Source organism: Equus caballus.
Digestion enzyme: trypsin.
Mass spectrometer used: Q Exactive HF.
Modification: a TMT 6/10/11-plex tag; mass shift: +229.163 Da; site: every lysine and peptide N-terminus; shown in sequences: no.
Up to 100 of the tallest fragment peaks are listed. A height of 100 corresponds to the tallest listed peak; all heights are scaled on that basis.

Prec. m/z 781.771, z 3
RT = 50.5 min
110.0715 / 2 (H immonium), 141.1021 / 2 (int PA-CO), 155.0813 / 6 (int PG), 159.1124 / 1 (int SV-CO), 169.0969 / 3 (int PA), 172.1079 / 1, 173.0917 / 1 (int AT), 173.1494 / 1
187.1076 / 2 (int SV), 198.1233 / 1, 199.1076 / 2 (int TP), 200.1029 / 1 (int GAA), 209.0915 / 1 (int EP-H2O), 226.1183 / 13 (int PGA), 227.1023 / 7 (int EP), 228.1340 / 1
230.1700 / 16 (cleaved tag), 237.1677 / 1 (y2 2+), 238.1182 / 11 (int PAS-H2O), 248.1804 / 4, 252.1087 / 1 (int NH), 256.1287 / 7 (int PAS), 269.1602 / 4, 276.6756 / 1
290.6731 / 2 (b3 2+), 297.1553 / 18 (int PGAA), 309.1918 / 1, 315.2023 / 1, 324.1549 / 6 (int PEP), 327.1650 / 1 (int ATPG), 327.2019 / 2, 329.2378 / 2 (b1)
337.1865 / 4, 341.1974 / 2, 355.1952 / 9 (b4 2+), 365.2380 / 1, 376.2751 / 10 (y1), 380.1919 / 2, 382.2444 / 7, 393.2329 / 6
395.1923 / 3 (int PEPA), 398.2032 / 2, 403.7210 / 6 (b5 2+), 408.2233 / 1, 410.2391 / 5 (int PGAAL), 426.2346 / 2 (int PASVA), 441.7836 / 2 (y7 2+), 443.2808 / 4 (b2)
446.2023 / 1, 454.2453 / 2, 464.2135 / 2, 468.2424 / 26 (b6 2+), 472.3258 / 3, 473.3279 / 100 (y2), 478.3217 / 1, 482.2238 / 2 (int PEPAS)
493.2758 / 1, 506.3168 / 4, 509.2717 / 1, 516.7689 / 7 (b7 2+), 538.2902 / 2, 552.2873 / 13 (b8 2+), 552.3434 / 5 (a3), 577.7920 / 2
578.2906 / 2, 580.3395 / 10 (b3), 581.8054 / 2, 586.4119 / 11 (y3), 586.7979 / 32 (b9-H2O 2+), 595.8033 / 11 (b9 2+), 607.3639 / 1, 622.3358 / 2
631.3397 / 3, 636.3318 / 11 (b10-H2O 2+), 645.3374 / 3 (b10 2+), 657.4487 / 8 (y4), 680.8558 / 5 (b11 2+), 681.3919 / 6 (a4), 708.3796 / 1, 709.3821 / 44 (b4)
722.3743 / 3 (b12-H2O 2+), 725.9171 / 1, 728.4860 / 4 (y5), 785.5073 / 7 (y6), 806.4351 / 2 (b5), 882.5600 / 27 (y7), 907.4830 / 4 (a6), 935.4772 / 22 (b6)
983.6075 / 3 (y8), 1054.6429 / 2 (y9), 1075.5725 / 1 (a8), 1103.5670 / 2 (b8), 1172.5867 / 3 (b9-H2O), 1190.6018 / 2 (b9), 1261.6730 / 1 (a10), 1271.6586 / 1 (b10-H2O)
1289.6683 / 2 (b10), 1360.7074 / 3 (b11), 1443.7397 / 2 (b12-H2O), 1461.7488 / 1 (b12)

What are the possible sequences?
VNHEPEPASVATPGAALPK
Estimated probability: 0.99

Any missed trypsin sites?
The peptide contains none.

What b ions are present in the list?
b1, b2, b3, b4, b5, b6, b7, b8, b9, b10, b11 and b12.